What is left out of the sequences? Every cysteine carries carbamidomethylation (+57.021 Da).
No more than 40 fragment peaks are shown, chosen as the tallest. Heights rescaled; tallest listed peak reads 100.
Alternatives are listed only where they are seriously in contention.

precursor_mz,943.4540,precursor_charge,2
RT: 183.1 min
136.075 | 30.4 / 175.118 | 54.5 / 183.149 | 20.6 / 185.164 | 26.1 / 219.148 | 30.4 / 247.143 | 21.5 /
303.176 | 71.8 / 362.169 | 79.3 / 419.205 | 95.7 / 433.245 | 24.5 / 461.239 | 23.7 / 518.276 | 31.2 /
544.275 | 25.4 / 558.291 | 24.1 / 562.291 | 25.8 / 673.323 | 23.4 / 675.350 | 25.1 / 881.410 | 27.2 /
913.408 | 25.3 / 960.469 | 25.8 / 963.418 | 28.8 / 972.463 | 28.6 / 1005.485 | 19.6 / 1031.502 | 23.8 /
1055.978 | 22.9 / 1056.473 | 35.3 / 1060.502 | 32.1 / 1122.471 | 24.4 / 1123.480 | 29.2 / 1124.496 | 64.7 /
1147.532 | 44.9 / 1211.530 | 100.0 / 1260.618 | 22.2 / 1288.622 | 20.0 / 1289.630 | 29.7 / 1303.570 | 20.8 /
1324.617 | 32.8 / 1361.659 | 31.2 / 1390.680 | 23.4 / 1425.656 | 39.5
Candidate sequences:
- FVDVTISGADFTDVPM[+15.9949]R (0.99)
PTMs: oxidation on M16; Chemical formula: C83H128N20O28S; Theoretical neutral mass: 1884.8928 Da; Precursor mass error: +0.4 ppm; Bonds covered: 10 of 16; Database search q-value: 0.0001; Observed mass: 1884.893 Da; Residues the ladder does not order: F1-V2, G8-D10, F11-D13, P15-M16
Peak identities: y1 = 175.118, a2 = 219.148, b2 = 247.143, b3 = 362.169, y3 = 419.205, a4 = 433.245, b4 = 461.239, y4 = 518.276, b5-H2O = 544.275, b5 = 562.291, y7 = 881.410, b10 = 1005.485, y10-CH4SO = 1060.502, y10 = 1124.496, y11-CH4SO = 1147.532, y11 = 1211.530, y12-CH4SO = 1260.618, y12 = 1324.617, y13-CH4SO = 1361.659, y13 = 1425.656

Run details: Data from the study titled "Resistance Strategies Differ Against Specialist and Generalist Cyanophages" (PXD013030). Experimental condition: organism: Synechococcus; treatment: cyanophage infection. The protease used was trypsin. Setup: Q Exactive, HCD.